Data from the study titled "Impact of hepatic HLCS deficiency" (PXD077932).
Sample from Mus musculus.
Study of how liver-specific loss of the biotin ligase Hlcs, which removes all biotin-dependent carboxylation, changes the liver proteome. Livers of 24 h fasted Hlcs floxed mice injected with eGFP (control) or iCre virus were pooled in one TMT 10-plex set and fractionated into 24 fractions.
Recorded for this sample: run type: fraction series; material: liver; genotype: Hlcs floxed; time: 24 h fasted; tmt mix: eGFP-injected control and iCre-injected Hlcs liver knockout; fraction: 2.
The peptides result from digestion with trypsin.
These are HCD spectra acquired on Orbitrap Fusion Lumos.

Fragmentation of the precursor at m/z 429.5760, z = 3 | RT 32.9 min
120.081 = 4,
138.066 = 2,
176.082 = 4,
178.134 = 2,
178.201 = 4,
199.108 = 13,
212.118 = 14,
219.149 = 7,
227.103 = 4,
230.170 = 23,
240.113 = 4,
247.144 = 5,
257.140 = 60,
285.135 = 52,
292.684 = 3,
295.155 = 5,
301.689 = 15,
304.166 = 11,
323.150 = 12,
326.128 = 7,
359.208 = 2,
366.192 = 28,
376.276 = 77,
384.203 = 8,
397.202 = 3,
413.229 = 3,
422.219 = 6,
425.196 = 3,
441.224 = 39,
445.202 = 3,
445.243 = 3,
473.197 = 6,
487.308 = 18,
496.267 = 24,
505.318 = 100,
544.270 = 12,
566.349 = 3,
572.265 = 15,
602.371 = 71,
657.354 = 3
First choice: HFVGMLPEK[TMT6plex] - 0.99
Calculated monoisotopic mass: 1285.7056 Da | Error: +0.5 ppm | Matched intensity: 83% | Cleavages seen: 7 of 8 | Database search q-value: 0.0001 | Taxon: Mus musculus | Neutral mass: 1285.706 Da | Order not fixed by the main ion series: H1-F2
Explained peaks:
mz,ion
120.081,imm. F
199.108,int. PE-CO
219.149,int. FV-CO
227.103,int. PE
230.170,cleaved tag
247.144,int. FV
257.140,a2+
285.135,b2+
292.684,y3-H2O++
301.689,y3++
304.166,int. FVG
366.192,b3-H2O+
376.276,y1+
384.203,b3+
413.229,a4+
441.224,b4+
487.308,y2-H2O+
505.318,y2+
544.270,a5+
572.265,b5+
602.371,y3+